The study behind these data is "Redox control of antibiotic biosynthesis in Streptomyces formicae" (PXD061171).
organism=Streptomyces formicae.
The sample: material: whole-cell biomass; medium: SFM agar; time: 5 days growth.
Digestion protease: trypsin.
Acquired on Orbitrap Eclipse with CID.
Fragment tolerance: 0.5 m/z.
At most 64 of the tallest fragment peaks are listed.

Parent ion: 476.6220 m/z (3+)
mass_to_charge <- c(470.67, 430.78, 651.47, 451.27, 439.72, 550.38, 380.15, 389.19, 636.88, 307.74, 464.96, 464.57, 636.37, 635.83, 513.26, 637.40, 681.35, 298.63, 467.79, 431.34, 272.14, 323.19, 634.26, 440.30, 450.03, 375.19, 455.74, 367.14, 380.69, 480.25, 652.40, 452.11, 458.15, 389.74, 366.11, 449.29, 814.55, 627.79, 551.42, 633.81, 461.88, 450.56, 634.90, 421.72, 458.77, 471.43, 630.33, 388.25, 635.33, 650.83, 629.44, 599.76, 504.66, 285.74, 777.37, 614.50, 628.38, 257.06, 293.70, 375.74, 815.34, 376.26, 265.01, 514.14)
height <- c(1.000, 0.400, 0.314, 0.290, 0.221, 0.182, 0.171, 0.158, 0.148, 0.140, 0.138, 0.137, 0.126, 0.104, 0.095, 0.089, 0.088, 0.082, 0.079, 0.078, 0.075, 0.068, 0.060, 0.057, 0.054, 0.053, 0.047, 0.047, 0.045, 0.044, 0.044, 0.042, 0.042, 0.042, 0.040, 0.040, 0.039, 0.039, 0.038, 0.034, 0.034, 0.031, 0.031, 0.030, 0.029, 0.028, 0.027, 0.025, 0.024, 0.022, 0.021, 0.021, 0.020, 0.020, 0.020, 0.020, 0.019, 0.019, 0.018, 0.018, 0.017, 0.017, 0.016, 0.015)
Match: [TMTpro]-AHTYTVK[TMTpro]
Posterior probability: 99%
Modified residues: a TMTpro tag on the N-terminus and a TMTpro tag on K7
Precursor mass error: +0.9 ppm
Intensity explained: 57%
From protein: Outer membrane stress sensor protease DegS (KY5_2774, A0A291Q840)
Position in protein: 646-652
Protein's organism: Streptomyces formicae
Observed mass: 1426.844 Da
Residues the ladder does not order: A1-H2
Peak labels: 470.67 = prec-H2O^3+; 430.78 = b5-H2O^2+; 651.47 = y3; 451.27 = y1; 439.72 = b5^2+; 550.38 = y2; 380.15 = b4-H2O^2+; 389.19 = b4^2+; 307.74 = b3^2+; 513.26 = b2; 652.40 = y3 13C; 452.11 = y1 13C; 814.55 = y4; 551.42 = y2 13C; 777.37 = b4; 514.14 = b2 13C